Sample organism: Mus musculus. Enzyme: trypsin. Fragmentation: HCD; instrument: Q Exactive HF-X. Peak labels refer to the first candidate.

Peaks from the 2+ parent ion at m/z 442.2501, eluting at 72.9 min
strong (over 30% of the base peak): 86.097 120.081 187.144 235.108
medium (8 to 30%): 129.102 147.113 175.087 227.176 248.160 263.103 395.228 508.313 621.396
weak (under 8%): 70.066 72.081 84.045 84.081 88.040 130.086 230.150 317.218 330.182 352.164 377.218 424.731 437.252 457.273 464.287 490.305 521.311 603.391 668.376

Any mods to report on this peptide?
No, none to report.

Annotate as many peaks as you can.
m/z 147.113: y_1
m/z 248.160: y_2
m/z 395.228: y_3
m/z 508.313: y_4
m/z 621.396: y_5
m/z 263.103: b_2
m/z 129.102: y_1-H2O
m/z 130.086: y_1-NH3
m/z 230.150: y_2-H2O
m/z 377.218: y_3-H2O
m/z 490.305: y_4-H2O
m/z 603.391: y_5-H2O
m/z 88.040: a_1
m/z 235.108: a_2
m/z 227.176: int. IL
m/z 521.311: int. FILF
m/z 84.081: immonium K-NH3
m/z 86.097: immonium L/I
m/z 120.081: immonium F

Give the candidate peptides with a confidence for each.
DFILFTK - almost certain, 99%

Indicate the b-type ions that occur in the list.
b2.